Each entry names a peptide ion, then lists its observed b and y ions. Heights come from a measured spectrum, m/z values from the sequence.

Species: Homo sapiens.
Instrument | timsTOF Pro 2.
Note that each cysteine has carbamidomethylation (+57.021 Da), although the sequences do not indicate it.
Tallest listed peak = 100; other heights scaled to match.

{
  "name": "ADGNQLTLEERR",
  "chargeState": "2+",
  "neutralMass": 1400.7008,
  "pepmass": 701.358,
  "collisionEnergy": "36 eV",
  "masses": [331.22,358.14,460.26,486.19,589.31,599.28,700.33,702.39,803.44,813.41,916.52,942.45,1227.60],
  "heights": [38.1,53.6,100.0,29.8,51.2,11.9,11.9,57.1,33.3,25.0,31.0,11.9,73.8],
  "ann": ["y2+","b4+","y3+","b5+","y4+","b6+","b7+","y5+","y6+","b8+","y7+","b9+","b11+"]
}

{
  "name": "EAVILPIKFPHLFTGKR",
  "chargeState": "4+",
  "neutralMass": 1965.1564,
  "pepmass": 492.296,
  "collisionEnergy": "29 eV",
  "masses": [461.28,608.35,721.44,736.46,955.55,1102.62],
  "heights": [18.6,83.1,39.0,47.5,100.0,88.1],
  "ann": ["y4+","y5+","y6+","b7+","y8+","y9+"]
}

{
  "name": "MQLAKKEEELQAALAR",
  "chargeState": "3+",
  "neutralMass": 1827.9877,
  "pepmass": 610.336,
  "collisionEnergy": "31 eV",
  "masses": [260.11,359.24,373.19,430.28,501.31,544.28,572.32,600.82,629.34,629.37,664.85,693.39,700.42,728.91,742.46,785.45,829.46,849.48,871.50,1000.54,1087.55,1129.58,1257.68],
  "heights": [53.4,23.3,6.1,20.9,100.0,6.8,43.6,18.4,30.7,74.2,30.7,13.5,24.5,23.9,18.4,26.4,14.7,13.5,20.9,7.4,7.4,45.4,6.1],
  "ann": ["b2+","y3+","b3+","y4+","y5+","b9++","b5+","b10++","y11++","y6+","b11++","y12++","b6+","y13++","y7+","y14++","b7+","y15++","y8+","y9+","b9+","y10+","y11+"]
}

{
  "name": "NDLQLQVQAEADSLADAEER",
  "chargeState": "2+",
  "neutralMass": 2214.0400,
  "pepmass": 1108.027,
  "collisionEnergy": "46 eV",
  "masses": [343.16,433.20,471.22,504.24,584.30,619.27,690.31,712.36,803.39,811.43,890.42,939.49,1005.45,1010.53,1076.49,1139.57,1205.53,1276.57,1404.62,1503.69,1596.79,1631.75],
  "heights": [63.1,43.2,75.7,18.9,97.3,70.3,69.4,42.3,45.0,38.7,71.2,10.8,100.0,22.5,46.9,9.9,25.2,9.9,36.0,27.9,22.5,45.0],
  "ann": ["b3+","y3+","b4+","y4+","b5+","y5+","y6+","b6+","y7+","b7+","y8+","b8+","y9+","b9+","y10+","b10+","y11+","y12+","y13+","y14+","b15+","y15+"]
}

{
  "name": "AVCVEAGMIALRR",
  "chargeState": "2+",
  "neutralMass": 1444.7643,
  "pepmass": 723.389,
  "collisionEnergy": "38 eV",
  "masses": [331.14,430.21,515.34,559.25,628.43,630.29,759.47,816.49,887.52,1016.57,1115.64],
  "heights": [64.3,100.0,39.3,40.5,73.8,25.0,54.8,25.0,11.9,32.2,11.9],
  "ann": ["b3+","b4+","y4+","b5+","y5+","b6+","y6+","y7+","y8+","y9+","y10+"]
}

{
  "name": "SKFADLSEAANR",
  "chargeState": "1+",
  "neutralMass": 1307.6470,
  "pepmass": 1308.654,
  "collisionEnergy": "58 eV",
  "masses": [647.31,662.35,749.38,760.39,878.43,1093.53],
  "heights": [100.0,48.5,17.7,16.2,66.2,14.7],
  "ann": ["y6+","b6+","b7+","y7+","b8+","y10+"]
}